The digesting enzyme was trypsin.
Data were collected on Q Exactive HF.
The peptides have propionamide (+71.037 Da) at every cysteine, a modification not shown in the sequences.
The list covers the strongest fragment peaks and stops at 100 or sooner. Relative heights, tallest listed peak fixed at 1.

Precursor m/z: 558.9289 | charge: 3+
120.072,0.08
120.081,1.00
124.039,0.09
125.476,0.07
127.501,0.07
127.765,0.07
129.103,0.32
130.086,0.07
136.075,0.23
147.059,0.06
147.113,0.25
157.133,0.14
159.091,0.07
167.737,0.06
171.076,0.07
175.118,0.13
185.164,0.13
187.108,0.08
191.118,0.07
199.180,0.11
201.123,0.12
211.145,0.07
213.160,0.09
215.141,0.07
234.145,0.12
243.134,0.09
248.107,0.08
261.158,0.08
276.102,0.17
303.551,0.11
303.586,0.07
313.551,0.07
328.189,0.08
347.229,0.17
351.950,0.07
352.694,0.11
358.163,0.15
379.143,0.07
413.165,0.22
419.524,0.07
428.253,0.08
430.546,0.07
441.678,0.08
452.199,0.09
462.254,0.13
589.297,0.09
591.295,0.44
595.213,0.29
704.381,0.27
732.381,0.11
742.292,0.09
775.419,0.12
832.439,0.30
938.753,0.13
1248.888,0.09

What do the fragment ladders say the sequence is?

The 3+ precursor at m/z 558.9289 corresponds to a neutral mass of 1673.765 Da.

y ladder as read from the C-terminus, with water plus a proton (19.018) as the base:
y1 147.113: +128.095 = K
y2 234.145: +87.032 = S
y3 347.229: +113.084 = L/I
y4 462.254: +115.025 = D
y5 591.295: +129.041 = E
y6 704.381: +113.086 = L/I
y7 775.419: +71.038 = A
y8 832.439: +57.020 = G
MH+ - last y ion: 842.33 = an open gap

The b series is read from the N-terminus and starts from a proton (1.007):
b2 276.102: +275.095 = a gap (could be C(+71.04) + T, or M(+15.99) + Q, in either order)
b? 595.213: +319.111 = an open gap
b? 742.292: +147.079 = F

b 742.292 plus y 832.439 differs from the neutral mass plus two protons by 101.05 = T

Sequence with mass gaps: [275.095][319.111]FTGALEDLSK. Any L could be I.

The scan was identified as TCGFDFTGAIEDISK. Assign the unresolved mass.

- TC(pam): calculated 275.094, observed 275.095
- GFD: calculated 319.117, observed 319.111
Its calculated mass is 1673.761 Da, and the precursor gives 1673.765.

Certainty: confident, 99%
Annotated peaks:
120.081 → F immonium
591.295 → y5
129.103 → y1-H2O
832.439 → y8
595.213 → b5
704.381 → y6
147.113 → y1
347.229 → y3
276.102 → b2
358.163 → int(IED)
462.254 → y4
201.123 → int(IS)
234.145 → y2
775.419 → y7
352.694 → y6²⁺
742.292 → b6
589.297 → y11-H2O²⁺
243.134 → int(IE)
248.107 → a2
130.086 → y1-NH3
379.143 → int(CGF)
215.141 → int(IE-CO)